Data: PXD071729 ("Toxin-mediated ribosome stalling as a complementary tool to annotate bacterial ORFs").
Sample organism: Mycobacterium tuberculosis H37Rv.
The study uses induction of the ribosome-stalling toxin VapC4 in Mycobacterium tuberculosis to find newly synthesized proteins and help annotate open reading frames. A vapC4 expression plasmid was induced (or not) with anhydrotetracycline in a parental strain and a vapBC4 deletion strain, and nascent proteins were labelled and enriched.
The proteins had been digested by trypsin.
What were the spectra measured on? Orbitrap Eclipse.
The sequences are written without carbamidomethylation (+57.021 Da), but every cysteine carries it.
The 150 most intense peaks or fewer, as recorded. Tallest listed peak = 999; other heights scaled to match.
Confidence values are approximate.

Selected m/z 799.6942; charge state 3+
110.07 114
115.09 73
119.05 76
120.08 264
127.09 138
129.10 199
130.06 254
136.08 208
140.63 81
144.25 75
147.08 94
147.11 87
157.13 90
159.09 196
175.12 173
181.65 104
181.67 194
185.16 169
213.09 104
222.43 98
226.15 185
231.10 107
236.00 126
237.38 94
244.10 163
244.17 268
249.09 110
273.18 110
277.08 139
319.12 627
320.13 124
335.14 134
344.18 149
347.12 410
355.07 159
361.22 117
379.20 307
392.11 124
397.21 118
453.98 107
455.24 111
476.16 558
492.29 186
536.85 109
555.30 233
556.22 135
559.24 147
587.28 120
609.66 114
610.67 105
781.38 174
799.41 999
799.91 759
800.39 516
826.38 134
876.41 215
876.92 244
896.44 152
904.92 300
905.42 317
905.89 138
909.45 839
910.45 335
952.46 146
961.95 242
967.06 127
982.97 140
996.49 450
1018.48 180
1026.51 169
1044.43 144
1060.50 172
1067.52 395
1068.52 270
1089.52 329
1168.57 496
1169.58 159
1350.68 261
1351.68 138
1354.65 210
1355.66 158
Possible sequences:
- CWELGPDGQWTASPQEGHSVR | 99%
Theoretical neutral mass: 2396.0604 Da
Precursor error: +0.2 ppm
Matched intensity: 42%
Bond coverage: 12 of 20
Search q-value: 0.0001
Source protein: Polyphosphate kinase (ppk, P9WHV9)
Position in protein: 709-729
Peak annotations:
- 110.07: H immonium
- 159.09: W immonium
- 175.12: y1
- 213.09: internal-PD
- 319.12: a2
- 320.13: a2 isotope
- 347.12: b2
- 361.22: y3
- 397.21: internal-ELGP
- 455.24: y8 2+
- 476.16: b3
- 555.30: y5
- 876.41: y16 2+
- 876.92: y16 2+ isotope
- 904.92: y17 2+
- 905.42: y17 2+ isotope
- 909.45: y8
- 910.45: y8 isotope
- 952.46: y18-H2O 2+
- 996.49: y9
- 1067.52: y10
- 1068.52: y10 isotope
- 1168.57: y11
- 1169.58: y11 isotope
- 1354.65: y12
- 1355.66: y12 isotope